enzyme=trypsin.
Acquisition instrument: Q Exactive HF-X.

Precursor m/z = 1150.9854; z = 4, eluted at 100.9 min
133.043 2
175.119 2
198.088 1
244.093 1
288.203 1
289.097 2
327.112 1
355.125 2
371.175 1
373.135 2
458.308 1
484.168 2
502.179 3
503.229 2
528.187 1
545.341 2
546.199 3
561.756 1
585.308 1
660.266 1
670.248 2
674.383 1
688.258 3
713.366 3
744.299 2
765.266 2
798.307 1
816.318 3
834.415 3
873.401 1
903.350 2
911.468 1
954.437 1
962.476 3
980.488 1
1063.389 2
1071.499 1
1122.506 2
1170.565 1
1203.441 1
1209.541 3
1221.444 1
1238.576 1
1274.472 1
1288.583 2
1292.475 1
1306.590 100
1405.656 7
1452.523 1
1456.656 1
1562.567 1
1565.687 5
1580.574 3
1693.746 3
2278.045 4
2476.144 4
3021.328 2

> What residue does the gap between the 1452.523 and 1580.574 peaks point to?
The gap equals 128.051 and corresponds to glutamine (Q), which has a residue mass of 128.059.

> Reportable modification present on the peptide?
Yes, the peptide has carbamidomethylation on C8, carbamidomethylation on C12, carbamidomethylation on C16, carbamidomethylation on C23, carbamidomethylation on C27, carbamidomethylation on C31 and carbamidomethylation on C33.

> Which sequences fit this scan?
ENEEWQSC[Carbamidomethyl]GTAC[Carbamidomethyl]QPSC[Carbamidomethyl]SNPTPIC[Carbamidomethyl]TLQC[Carbamidomethyl]VPSC[Carbamidomethyl]QC[Carbamidomethyl]ESGLLR (confident, 99%)

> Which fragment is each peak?
1306.590 y11 | 1405.656 y12 | 1565.687 y13 | 2476.144 y21 | 2278.045 y19 | 1209.541 y10 | 713.366 int(PIC[Carbamidomethyl]TLQ) | 816.318 b6 | 546.199 int(PSC[Carbamidomethyl]SN) | 834.415 y7 | 962.476 y8 | 502.179 b4 | 1693.746 y14 | 688.258 b5 | 1580.574 b13 | 484.168 b4-H2O | 545.341 y5 | 1122.506 y9 | 670.248 b5-H2O | 289.097 int(C[Carbamidomethyl]Q) | 133.043 C(cam) immonium | 1063.389 b8 | 373.135 b3 | 3021.328 y26 | 1288.583 y11-H2O | 903.350 b7 | 355.125 b3-H2O | 175.119 y1 | 503.229 int(C[Carbamidomethyl]TLQ) | 288.203 y2 | 1292.475 b11 | 674.383 y6 | 1221.444 b10 | 458.308 y4 | 371.175 int(PIC[Carbamidomethyl]) | 1274.472 b11-H2O | 954.437 y16²⁺ | 660.266 a5 | 561.756 y9²⁺ | 1562.567 b13-H2O | 1452.523 b12 | 585.308 int(PIC[Carbamidomethyl]TL) | 244.093 b2 | 1203.441 b10-H2O | 1238.576 y21²⁺ | 798.307 b6-H2O

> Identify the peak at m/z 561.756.
m/z: 561.756 | Ion: y9²⁺ | Description: the last 9 residues (CQCESGLLR), charge 2+